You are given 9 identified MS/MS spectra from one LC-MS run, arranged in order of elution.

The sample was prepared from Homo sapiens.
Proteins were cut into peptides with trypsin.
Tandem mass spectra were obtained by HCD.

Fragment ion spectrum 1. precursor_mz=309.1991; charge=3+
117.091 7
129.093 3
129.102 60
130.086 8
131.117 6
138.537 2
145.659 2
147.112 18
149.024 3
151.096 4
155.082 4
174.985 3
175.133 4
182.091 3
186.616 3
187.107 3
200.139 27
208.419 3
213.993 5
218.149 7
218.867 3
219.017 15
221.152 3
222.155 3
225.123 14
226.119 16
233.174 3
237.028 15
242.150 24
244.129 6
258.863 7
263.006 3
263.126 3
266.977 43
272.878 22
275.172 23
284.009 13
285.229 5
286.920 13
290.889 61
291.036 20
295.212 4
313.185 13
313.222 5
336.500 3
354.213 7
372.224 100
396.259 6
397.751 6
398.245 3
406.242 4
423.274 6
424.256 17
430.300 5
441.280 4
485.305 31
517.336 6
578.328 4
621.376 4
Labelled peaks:
ion	m/z
y_1 +K	147.112
y_2 +A	218.149
y_3 +G	275.172
y_4 +P	372.224
y_4²⁺	186.616
y_5 +I	485.305
b_2 +IQ	242.150
b_3 +A	313.185
b_4 +K	441.280
y_1-H2O	129.102
y_1-NH3	130.086
y_2-H2O	200.139
y_4-H2O	354.213
b_2-NH3	225.123
b_4-H2O	423.274
b_4-NH3	424.256
internal PGA	226.119
internal AKI	313.222
internal KIPG	396.259
Match: IQAKIPGAK, probability 0.99
Precursor error: -0.2 ppm
Intensity explained: 54%
Cleavages seen: 7 of 8
Measured neutral mass: 924.575 Da

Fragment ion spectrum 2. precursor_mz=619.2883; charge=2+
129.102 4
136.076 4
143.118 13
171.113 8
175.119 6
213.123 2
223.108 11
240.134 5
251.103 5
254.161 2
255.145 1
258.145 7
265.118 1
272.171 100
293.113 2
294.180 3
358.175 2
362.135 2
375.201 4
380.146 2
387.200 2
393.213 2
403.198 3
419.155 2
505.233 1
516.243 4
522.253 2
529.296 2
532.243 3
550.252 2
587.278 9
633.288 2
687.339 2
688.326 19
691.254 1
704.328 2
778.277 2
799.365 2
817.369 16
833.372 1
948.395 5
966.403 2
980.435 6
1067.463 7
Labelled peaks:
ion	m/z
y_1 +R	175.119
y_2 +P	272.171
y_3 +N[+0.9840]	387.200
y_4 +E	516.243
y_5 +A	587.278
y_6 +T	688.326
y_7 +E	817.369
y_8 +Y	980.435
y_9 +S	1067.463
b_2 +GL	171.113
b_3 +S	258.145
b_5 +YE	550.252
b_9	966.403
y_2-H2O	254.161
y_2-NH3	255.145
y_7-H2O	799.365
b_3-H2O	240.134
b_4-H2O	403.198
b_5-H2O	532.243
b_6-H2O	633.288
b_7-H2O	704.328
b_8-H2O	833.372
b_9-H2O	948.395
a_2	143.118
a_5	522.253
internal SY-CO	223.108
internal SY	251.103
internal YE-CO	265.118
internal YE	293.113
internal SYE-H2O	362.135
internal SYE	380.146
Y immonium	136.076
Match: GLSYETAEN[+0.9840]PR, probability 0.99
Precursor error: -0.2 ppm
Intensity explained: 90%
Cleavages seen: 9 of 10
Measured neutral mass: 1236.562 Da

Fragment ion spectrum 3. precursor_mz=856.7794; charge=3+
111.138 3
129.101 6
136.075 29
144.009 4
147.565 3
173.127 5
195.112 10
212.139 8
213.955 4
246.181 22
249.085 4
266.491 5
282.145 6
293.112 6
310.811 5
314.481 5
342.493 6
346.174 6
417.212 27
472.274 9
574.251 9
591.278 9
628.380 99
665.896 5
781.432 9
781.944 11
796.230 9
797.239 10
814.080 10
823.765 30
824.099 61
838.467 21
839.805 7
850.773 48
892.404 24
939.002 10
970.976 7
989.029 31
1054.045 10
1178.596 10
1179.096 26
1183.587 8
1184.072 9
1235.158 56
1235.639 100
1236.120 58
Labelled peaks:
ion	m/z
y_2 +VK	246.181
y_4 +PE	472.274
y_5 +R	628.380
y_14²⁺	781.432
y_15²⁺ +N	838.467
y_18²⁺ +TAE	989.029
y_21²⁺ +SYE	1178.596
y_22²⁺ +L	1235.158
y_22³⁺	823.765
b_18²⁺	970.976
y_1-H2O	129.101
b_2-H2O	195.112
b_3-H2O	282.145
b_5-H2O	574.251
precursor-H2O³⁺	850.773
internal YE	293.112
Y immonium	136.075
y_22³⁺ M+1	824.099
y_21²⁺ M+1	1179.096
Match: [+42.0106]-GLSYETAENPRPVGQLADRPEVK, probability 0.90
Precursor error: +7.2 ppm
Intensity explained: 57%
Cleavages seen: 8 of 22
Measured neutral mass: 2567.316 Da

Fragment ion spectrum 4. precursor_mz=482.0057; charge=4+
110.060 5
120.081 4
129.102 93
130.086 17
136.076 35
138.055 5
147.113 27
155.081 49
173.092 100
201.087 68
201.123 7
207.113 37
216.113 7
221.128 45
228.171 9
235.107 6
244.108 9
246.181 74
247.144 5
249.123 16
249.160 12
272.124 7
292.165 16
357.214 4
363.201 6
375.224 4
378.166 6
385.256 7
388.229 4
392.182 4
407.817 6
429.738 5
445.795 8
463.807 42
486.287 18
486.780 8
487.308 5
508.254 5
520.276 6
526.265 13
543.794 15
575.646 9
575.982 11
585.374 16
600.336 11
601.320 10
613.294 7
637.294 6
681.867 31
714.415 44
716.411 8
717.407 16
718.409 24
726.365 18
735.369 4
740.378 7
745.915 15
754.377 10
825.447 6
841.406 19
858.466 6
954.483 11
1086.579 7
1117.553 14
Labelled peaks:
ion	m/z
y_1 +K	147.113
y_2 +V	246.181
y_3 +E	375.224
y_5 +PE	601.320
y_7 +TR	858.466
y_7²⁺	429.738
y_9 +DI	1086.579
y_9²⁺	543.794
y_10²⁺ +I	600.336
y_11²⁺ +Y	681.867
y_12²⁺ +K	745.915
y_14³⁺ +AY	575.646
b_2 +AE	201.087
b_3 +A	272.124
y_1-H2O	129.102
y_1-NH3	130.086
y_2-H2O	228.171
y_3-H2O	357.214
a_2	173.092
internal AY-CO	207.113
internal AY	235.107
internal YK	292.165
internal AYK	363.201
internal YID	392.182
internal KYID	520.276
internal AYKY	526.265
Y immonium	136.076
y_14³⁺ M+1	575.982
Match: AEAYKYIDITRPEEVK, probability 0.99
Precursor error: -0.3 ppm
Intensity explained: 57%
Cleavages seen: 11 of 15
Measured neutral mass: 1923.994 Da

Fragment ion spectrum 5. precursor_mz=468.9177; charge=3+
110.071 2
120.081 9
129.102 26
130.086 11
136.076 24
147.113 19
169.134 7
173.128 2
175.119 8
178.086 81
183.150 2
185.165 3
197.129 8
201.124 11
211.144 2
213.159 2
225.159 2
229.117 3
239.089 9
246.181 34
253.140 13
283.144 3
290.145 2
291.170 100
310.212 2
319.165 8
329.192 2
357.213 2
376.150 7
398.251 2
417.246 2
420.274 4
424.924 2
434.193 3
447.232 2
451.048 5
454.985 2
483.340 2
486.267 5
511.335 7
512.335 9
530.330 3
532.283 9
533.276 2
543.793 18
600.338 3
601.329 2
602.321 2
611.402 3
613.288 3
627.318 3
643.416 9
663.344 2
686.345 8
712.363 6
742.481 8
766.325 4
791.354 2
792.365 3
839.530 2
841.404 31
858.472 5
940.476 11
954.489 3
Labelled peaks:
ion	m/z
y_1 +K	147.113
y_2 +V	246.181
y_7	858.472
y_9²⁺ +DI	543.793
y_10²⁺ +I	600.338
b_2 +[+42.0106]-YI	319.165
b_3 +D	434.193
y_1-H2O	129.102
y_1-NH3	130.086
y_3-H2O	357.213
a_1	178.086
a_2	291.170
internal ID-CO	201.124
internal ID	229.117
internal DITR	486.267
Y immonium	136.076
Match: [+42.0106]-YIDITRPEEVK, probability 0.99
Precursor error: +1.2 ppm
Intensity explained: 60%
Cleavages seen: 6 of 10
Measured neutral mass: 1403.731 Da

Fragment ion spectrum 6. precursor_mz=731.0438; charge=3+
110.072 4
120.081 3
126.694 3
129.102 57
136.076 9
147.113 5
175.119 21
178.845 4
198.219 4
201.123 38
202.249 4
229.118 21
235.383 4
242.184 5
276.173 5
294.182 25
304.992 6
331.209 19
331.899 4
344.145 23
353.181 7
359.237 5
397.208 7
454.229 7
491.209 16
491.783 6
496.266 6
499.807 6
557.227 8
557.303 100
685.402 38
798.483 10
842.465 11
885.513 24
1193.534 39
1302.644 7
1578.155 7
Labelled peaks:
ion	m/z
y_1 +R	175.119
y_3 +GV	331.209
y_5 +PE	557.303
y_6 +K	685.402
y_7 +I	798.483
y_8 +S	885.513
y_9²⁺ +I	499.807
b_2 +DL	229.118
b_3 +D	344.145
b_4 +F	491.209
b_10	1193.534
a_2	201.123
internal IK	242.184
internal FK	276.173
F immonium	120.081
Match: DLDFKN[+0.9840]KDTDISIKPEGVR, probability 0.98
Precursor error: -3.3 ppm
Intensity explained: 65%
Cleavages seen: 10 of 18
Measured neutral mass: 2190.110 Da

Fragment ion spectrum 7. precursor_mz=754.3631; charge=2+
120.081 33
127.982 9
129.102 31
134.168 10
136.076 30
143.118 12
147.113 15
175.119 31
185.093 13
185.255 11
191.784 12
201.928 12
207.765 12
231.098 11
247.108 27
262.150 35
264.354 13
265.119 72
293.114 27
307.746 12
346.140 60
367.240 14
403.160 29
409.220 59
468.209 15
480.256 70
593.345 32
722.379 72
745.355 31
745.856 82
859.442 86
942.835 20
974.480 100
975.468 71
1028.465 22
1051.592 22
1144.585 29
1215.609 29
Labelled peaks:
ion	m/z
y_1 +R	175.119
y_2 +S	262.150
y_3 +F	409.220
y_4 +A	480.256
y_5 +L	593.345
y_6 +E	722.379
y_7 +H	859.442
y_8 +D	974.480
y_10 +GL	1144.585
y_11 +A	1215.609
b_2 +Q[+0.9840]Y	293.114
b_9	1028.465
b_3-H2O	346.140
b_4-H2O	403.160
a_2	265.119
precursor-H2O²⁺	745.355
precursor-NH3²⁺	745.856
F immonium	120.081
Y immonium	136.076
Match: Q[+0.9840]YAGLDHELAFSR, probability 0.99
Precursor error: +0.9 ppm
Intensity explained: 73%
Cleavages seen: 10 of 12
Measured neutral mass: 1506.712 Da

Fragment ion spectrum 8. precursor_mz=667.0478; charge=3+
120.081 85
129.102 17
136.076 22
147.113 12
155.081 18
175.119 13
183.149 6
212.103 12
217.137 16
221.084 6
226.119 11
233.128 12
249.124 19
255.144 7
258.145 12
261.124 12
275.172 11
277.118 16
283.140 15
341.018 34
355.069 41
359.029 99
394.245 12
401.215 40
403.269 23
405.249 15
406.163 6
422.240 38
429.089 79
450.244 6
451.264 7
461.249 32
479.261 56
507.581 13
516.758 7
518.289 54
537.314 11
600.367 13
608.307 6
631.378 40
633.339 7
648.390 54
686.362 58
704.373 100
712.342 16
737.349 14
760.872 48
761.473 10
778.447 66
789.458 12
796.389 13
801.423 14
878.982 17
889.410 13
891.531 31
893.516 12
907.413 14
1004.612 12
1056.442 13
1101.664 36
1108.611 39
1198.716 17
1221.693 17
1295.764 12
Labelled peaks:
ion	m/z
y_1 +K	147.113
y_2 +Q	275.172
y_3 +K	403.269
y_4 +N[+0.9840]	518.289
y_5 +L	631.378
y_6 +F	778.447
y_7 +L	891.531
y_8 +L	1004.612
y_9 +P	1101.664
y_10 +P	1198.716
y_11 +P	1295.764
y_11²⁺	648.390
y_15²⁺	789.458
b_2 +GP	155.081
b_3 +G	212.103
b_5 +PL	422.240
b_6 +G	479.261
b_8 +PG	633.339
b_9 +A	704.373
b_10 +P	801.423
b_13 +PPL	1108.611
b_14 +L	1221.693
y_1-H2O	129.102
y_2-NH3	258.145
b_6-H2O	461.249
b_9-H2O	686.362
a_5	394.245
a_6	451.264
internal PGA	226.119
internal GPGA	283.140
internal PPPL	405.249
F immonium	120.081
Match: GPGPLGPGAPPPLLFLN[+0.9840]KQK, probability 0.95
Precursor error: -4.3 ppm
Intensity explained: 59%
Cleavages seen: 16 of 19
Measured neutral mass: 1998.122 Da

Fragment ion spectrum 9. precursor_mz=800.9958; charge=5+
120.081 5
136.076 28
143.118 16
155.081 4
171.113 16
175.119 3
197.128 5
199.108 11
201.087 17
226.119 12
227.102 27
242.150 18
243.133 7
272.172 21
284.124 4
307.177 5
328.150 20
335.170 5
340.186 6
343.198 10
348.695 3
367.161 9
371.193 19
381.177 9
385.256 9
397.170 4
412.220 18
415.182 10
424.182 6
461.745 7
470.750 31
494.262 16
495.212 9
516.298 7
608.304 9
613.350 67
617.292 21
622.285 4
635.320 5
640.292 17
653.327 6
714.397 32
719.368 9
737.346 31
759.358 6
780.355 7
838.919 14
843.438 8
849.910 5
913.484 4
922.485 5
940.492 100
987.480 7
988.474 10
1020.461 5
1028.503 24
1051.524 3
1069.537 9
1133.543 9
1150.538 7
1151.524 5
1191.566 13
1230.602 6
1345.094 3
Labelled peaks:
ion	m/z
y_1 +R	175.119
y_2 +P	272.172
y_3 +L	385.256
y_4 +M	516.298
y_5 +P	613.350
y_5²⁺	307.177
y_6 +T	714.397
y_7 +E	843.438
y_8 +P	940.492
y_8²⁺	470.750
y_9 +E	1069.537
y_16²⁺	838.919
y_6-H2O²⁺	348.695
y_8-H2O	922.485
y_8-H2O²⁺	461.745
y_9-H2O	1051.524
y_20-NH3²⁺	1028.503
internal PG	155.081
internal TP-CO	171.113
internal TP	199.108
internal AE	201.087
internal PQ	226.119
internal EP	227.102
internal GAL	242.150
internal EL	243.133
internal EPG	284.124
internal TEP	328.150
internal PEL	340.186
internal PPGD	367.161
internal GALE	371.193
internal PGPE	381.177
internal PSTE	415.182
internal PPGDG	424.182
internal PGPEL	494.262
internal PGSFLD	617.292
internal PSTEPQ	640.292
F immonium	120.081
Y immonium	136.076
Match: [+42.0106]-GLAEPGSFLDYPSTEPQPGPELPPGDGALEPETPMLPR, probability 0.90
Precursor error: +8.4 ppm
Intensity explained: 74%
Cleavages seen: 10 of 37
Measured neutral mass: 3999.943 Da